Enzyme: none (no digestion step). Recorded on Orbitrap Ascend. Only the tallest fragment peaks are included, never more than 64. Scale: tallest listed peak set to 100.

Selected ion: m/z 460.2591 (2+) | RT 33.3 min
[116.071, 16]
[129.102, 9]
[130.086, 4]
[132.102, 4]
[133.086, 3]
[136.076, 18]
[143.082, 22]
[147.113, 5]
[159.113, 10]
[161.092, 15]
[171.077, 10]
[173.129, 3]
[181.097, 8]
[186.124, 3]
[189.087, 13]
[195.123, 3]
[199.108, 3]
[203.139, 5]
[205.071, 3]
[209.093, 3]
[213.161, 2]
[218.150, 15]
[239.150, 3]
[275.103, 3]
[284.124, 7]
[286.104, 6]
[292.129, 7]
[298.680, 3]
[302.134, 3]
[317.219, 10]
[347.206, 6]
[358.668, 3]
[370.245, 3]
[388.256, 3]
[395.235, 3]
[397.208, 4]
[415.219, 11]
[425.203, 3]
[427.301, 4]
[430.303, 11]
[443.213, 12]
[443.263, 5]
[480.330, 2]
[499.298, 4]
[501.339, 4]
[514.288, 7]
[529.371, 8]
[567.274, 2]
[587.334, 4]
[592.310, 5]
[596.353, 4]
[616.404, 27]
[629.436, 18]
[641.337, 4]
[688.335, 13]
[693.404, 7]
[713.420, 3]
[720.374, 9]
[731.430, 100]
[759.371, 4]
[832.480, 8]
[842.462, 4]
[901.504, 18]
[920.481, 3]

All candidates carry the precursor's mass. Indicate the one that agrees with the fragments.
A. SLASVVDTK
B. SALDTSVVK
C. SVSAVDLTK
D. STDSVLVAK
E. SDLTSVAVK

It is D, STDSVLVAK. Counting the matched b and y ions gives 2 for A, 2 for B, 2 for C, 9 for D and 3 for E.

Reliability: 0.99
Annotated peaks:
mz,ion
129.102,y1-18
130.086,y1-17
147.113,y1
161.092,a2
171.077,b2-18
189.087,b2
213.161,int(VL)
218.150,y2
284.124,int(DSV-18)
286.104,b3-18
302.134,int(DSV)
317.219,y3
415.219,int(DSVL)
430.303,y4
529.371,y5
616.404,y6
713.420,y7-18
731.430,y7
832.480,y8